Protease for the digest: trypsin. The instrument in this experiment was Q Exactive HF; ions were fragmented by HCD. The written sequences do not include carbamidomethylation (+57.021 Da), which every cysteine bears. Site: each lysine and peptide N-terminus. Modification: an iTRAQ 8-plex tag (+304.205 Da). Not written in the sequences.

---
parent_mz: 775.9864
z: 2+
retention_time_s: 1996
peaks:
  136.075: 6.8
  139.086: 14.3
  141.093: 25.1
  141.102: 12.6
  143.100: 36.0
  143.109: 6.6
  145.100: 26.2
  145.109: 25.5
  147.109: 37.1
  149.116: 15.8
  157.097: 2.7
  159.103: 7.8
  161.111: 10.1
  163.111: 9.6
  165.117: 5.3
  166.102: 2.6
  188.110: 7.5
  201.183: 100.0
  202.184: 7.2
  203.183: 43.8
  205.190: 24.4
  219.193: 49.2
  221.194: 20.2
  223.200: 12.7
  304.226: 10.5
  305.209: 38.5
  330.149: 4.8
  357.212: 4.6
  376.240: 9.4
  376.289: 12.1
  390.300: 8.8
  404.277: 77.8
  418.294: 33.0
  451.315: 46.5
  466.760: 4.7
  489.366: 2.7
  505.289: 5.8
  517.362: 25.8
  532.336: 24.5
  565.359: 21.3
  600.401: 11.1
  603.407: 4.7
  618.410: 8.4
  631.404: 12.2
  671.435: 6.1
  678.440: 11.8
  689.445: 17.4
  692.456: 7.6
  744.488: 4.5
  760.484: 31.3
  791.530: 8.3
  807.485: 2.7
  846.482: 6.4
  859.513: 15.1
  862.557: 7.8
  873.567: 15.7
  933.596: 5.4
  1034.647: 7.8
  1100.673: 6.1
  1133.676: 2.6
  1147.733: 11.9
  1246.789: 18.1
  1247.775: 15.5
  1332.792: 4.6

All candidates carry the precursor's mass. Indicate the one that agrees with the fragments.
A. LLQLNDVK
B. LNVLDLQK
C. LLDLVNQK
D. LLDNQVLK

B. Matched b and y ions stand at 4 for A, 9 for B, 4 for C and 5 for D.

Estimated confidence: almost certain
Ions assigned: {"y1": 451.315, "whole tag": 305.209, "b1": 418.294, "b2": 532.336, "b5": 859.513, "b3": 631.404, "a1": 390.300, "y3": 692.456, "a3": 603.407, "b4": 744.488, "y4": 807.485, "y7": 1133.676}